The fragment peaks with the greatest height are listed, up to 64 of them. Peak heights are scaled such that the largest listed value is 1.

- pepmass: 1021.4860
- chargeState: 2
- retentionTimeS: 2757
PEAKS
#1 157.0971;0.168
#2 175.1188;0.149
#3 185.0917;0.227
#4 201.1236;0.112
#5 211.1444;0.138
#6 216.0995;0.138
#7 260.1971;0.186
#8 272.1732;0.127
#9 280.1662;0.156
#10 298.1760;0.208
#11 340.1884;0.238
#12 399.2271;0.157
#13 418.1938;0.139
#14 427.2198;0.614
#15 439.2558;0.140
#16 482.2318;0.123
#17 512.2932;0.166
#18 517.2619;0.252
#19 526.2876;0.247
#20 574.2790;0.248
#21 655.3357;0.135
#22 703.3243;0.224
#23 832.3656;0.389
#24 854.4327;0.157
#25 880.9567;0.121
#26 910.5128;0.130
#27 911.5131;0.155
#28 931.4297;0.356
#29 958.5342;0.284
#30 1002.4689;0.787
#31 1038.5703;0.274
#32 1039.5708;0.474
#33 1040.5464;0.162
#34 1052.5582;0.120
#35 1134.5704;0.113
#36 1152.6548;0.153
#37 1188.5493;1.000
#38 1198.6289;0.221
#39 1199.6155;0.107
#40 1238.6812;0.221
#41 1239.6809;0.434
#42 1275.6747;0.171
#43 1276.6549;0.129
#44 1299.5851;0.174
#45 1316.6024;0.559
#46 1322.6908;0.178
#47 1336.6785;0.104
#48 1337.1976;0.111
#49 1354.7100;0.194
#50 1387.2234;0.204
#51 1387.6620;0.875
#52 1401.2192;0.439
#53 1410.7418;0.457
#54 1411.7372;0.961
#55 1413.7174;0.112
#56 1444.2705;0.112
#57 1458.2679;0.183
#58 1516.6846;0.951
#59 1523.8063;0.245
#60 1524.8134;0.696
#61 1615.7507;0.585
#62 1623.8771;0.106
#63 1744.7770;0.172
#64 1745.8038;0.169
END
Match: SPLEVEAQWAVEEGAC[Propionamide]PR, likely
Observed mass: 2040.957 Da
Identified fragments:
mz,ion
175.1188,y1 +R
272.1732,y2 +P
517.2619,y4 +AC[Propionamide]
574.2790,y5 +G
703.3243,y6 +E
832.3656,y7 +E
931.4297,y8 +V
1002.4689,y9 +A
1188.5493,y10 +W
1316.6024,y11 +Q
1387.6620,y12 +A
1516.6846,y13 +E
1615.7507,y14 +V
1744.7770,y15 +E
185.0917,b2 +SP
298.1760,b3 +L
427.2198,b4 +E
526.2876,b5 +V
655.3357,b6 +E
854.4327,b8 +AQ
1299.5851,y11-NH3
280.1662,b3-H2O
157.0971,a2
399.2271,a4
211.1444,int(PL)
340.1884,int(PLE)
439.2558,int(PLEV)

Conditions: The sample originates from Homo sapiens. Flag immunoprecipitation-mass spectrometry was used to find proteins that interact with CDK4, seeking deubiquitinases that control CDK4 stability. HEK-293T cells were transfected with Flag-tagged CDK4 or an empty Flag vector and the anti-Flag pull-downs were compared. Sample conditions: strain: HEK-293T; material: cells; genotype: Flag empty vector; treatment: anti-Flag immunoprecipitation; time: 48 h after transfection; extract: Flag M2-agarose pull-down, SDS-PAGE. The peptides come from proteins digested with trypsin. The measurements used Orbitrap Fusion Lumos as the mass spectrometer and HCD for fragmentation.